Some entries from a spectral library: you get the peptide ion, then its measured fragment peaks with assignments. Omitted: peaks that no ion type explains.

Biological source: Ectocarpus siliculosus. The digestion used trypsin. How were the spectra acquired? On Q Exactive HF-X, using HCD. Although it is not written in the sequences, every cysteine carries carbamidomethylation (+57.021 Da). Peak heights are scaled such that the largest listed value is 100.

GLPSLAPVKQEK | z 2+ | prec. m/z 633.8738
- 129.103/23 "y1-18"
- 130.087/6 "y1-17"
- 143.118/25 "a2"
- 147.113/12 "y1"
- 157.097/8 "PS-28 internal"
- 167.082/6 "PS-18 internal"
- 171.113/8 "b2"
- 185.092/19 "PS internal"
- 201.124/4 "SL internal"
- 268.165/3 "b3"
- 280.166/12 "LPS-18 internal"
- 298.177/17 "LPS internal"
- 325.224/4 "PVK internal"
- 369.214/16 "PSLA internal"
- 404.215/4 "y3"
- 456.778/3 "y8^2"
- 500.298/7 "y9^2"
- 532.314/6 "y4"
- 539.821/5 "y10-18^2"
- 548.823/100 "y10^2"
- 728.431/49 "y6"
- 799.469/22 "y7"
- 912.550/9 "y8"
- 999.584/12 "y9"
- 1096.638/11 "y10"
Confidence: 99%

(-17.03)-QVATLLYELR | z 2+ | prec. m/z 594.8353
- 84.045/15 "a1"
- 86.097/81 "imm(L/I)"
- 102.055/22 "imm(E)"
- 136.076/29 "imm(Y)"
- 175.119/20 "y1"
- 183.114/9 "a2"
- 282.146/16 "b3"
- 288.203/35 "y2"
- 365.181/94 "b4-18"
- 383.193/49 "b4"
- 417.244/27 "y3"
- 478.267/30 "b5-18"
- 580.310/79 "y4"
- 693.394/100 "y5"
- 806.480/49 "y6"
Confidence: 99%

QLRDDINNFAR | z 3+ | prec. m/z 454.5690
- 101.072/18 "a1"
- 120.081/100 "imm(F)"
- 175.120/84 "y1"
- 246.157/42 "y2"
- 305.652/75 "b5-18^2"
- 314.656/13 "b5^2"
- 393.225/39 "y3"
- 419.217/17 "b7-18^2"
- 448.566/25 "p-18^3"
- 496.253/18 "b4-17"
- 507.269/48 "y4"
- 604.285/30 "y5-17"
- 610.292/12 "b5-18"
- 611.280/72 "b5-17"
- 621.314/52 "y5"
- 628.306/63 "b5"
- 724.363/13 "b6-17"
- 741.392/14 "b6"
Confidence: 99%

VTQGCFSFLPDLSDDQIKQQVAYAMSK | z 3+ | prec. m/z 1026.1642
- 218.060/4 "GC internal"
- 230.113/6 "TQ internal"
- 234.145/11 "y2"
- 235.108/5 "FS internal"
- 287.134/5 "TQG internal"
- 311.171/13 "b3-18"
- 326.171/4 "LPD internal"
- 346.118/6 "QGC internal"
- 364.166/7 "FSF-18 internal"
- 365.185/11 "y3"
- 382.176/4 "FSF internal"
- 386.203/7 "b4"
- 436.223/16 "y4"
- 447.164/4 "TQGC internal"
- 528.226/7 "b5-18"
- 599.293/10 "y5"
- 643.253/6 "PDLSDD internal"
- 670.322/16 "y6"
- 769.391/7 "y7"
- 856.423/7 "y15^2"
- 897.452/7 "y8"
- 912.966/8 "y16^2"
- 913.460/12 "y16^2 isotope"
- 1008.493/5 "y9-17"
- 1010.004/5 "y18-18^2"
- 1010.491/10 "y18-17^2"
- 1019.001/100 "y18^2"
- 1075.543/27 "y19^2"
- 1149.083/14 "y20^2"
- 1149.577/21 "y20^2 isotope"
- 1153.601/15 "y10"
- 1192.602/23 "y21^2"
- 1266.133/14 "y22^2"
- 1266.636/26 "y22^2 isotope"
- 1346.148/5 "y23^2"
- 1374.645/16 "y24^2"
- 1394.747/6 "y12"
- 1430.188/5 "y25-17^2"
- 1509.766/5 "y13"
- 1624.792/4 "y14"
- 1711.828/8 "y15"
- 2037.004/19 "y18"
Confidence: 99%